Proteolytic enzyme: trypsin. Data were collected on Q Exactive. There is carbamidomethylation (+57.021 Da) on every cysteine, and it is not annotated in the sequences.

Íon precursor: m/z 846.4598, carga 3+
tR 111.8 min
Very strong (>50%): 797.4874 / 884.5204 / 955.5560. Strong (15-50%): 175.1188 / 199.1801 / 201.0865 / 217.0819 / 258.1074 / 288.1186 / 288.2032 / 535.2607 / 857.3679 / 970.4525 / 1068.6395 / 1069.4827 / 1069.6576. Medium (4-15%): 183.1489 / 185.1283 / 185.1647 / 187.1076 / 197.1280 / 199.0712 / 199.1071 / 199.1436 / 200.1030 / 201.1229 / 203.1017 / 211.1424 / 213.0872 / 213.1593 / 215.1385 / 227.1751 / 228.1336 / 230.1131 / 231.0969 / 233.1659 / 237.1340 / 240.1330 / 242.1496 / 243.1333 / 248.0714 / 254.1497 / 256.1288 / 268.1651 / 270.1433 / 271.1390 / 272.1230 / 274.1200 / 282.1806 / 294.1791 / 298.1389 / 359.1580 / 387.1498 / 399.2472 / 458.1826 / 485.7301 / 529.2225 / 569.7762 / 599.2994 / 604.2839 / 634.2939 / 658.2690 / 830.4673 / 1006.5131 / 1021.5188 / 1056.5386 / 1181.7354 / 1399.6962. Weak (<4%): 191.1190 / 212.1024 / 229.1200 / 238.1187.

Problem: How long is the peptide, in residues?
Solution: 25 residues long.

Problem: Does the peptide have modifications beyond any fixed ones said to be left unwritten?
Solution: Modifications to report: none.

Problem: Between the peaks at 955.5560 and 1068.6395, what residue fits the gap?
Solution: Subtraction gives 113.0835, which matches the residue mass of leucine or isoleucine (L/I) (113.0841).

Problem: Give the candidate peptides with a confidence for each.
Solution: AEGEAEAAQLVSEALIASPALVELR, 0.90

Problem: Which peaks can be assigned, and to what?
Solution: 175.12 (y1 +R), 288.20 (y2 +L), 797.49 (y7), 399.25 (y7 2+), 884.52 (y8 +S), 955.56 (y9 +A), 1068.64 (y10 +I), 1181.74 (y11 +L), 201.09 (b2 +AE), 258.11 (b3 +G), 387.15 (b4 +E), 458.18 (b5 +A), 658.27 (b7 +EA), 857.37 (b9 +AQ), 970.45 (b10 +L), 230.11 (a3), 359.16 (a4), 185.13 (int AL), 185.16 (int LV-CO), 187.11 (int VS), 199.07 (int SE-H2O), 199.18 (int LI-CO), 200.10 (int AQ), 201.12 (int VE-CO), 213.16 (int LV), 215.14 (int EL-CO), 217.08 (int SE), 227.18 (int LI), 229.12 (int VE), 238.12 (int ASP-H2O), 242.15 (int QL), 243.13 (int EL), 256.13 (int ASP), 271.14 (int AAQ), 272.12 (int AEA), 282.18 (int PAL), 288.12 (int SEA)

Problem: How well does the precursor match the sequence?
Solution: The calculated m/z comes out at 846.4534, for an error of +7.5 ppm.

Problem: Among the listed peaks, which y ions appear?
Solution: y1, y2, y7, y8, y9, y10 and y11.